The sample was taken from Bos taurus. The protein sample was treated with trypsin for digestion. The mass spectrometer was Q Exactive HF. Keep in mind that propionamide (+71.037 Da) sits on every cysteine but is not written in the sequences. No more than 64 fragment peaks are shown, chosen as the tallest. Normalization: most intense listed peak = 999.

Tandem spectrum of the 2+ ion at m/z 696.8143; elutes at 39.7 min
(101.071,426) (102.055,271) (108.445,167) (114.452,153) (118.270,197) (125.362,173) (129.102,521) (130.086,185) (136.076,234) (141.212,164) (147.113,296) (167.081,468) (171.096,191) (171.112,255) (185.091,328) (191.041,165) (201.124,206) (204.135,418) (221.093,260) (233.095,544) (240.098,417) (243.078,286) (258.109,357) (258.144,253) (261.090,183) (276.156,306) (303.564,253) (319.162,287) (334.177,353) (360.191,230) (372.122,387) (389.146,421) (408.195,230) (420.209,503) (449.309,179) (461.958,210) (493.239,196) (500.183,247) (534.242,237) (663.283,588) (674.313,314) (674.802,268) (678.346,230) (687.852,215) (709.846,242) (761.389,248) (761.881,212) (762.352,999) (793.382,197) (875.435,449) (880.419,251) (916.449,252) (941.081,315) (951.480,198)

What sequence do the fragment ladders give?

For precursor m/z 696.8143 and charge 2+: neutral mass 1391.614 Da.

y series (read from the C-terminus; start 19.018, water plus a proton):
y1 147.113: +128.095 = K
y2 276.156: +129.043 = E
y4 534.242: +258.086 = perhaps E + E
y5 663.283: +129.041 = E
y6 762.352: +99.069 = V
y7 875.435: +113.083 = L/I
Beyond the last y ion, up to the whole peptide (MH+): 517.19 = a gap, left open

So far the sequence reads {517.19}LVE{258.086}EK, with masses in place of the unread parts. I and L are not distinguished.

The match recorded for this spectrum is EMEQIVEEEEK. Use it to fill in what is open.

Gap 517.19 -> EMEQ (517.184)
Gap 258.086 -> EE (258.085)
The peptide's calculated mass is 1391.613 Da.

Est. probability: 99%
Annotation: 101.07 is imm(Q); 102.06 is a1; 129.10 is y1-18; 130.09 is y1-17; 147.11 is y1; 233.10 is a2; 243.08 is b2-18; 258.14 is y2-18; 261.09 is b2; 276.16 is y2; 372.12 is b3-18; 389.15 is MEQ internal; 500.18 is b4-18; 534.24 is y4; 663.28 is y5; 762.35 is y6; 875.44 is y7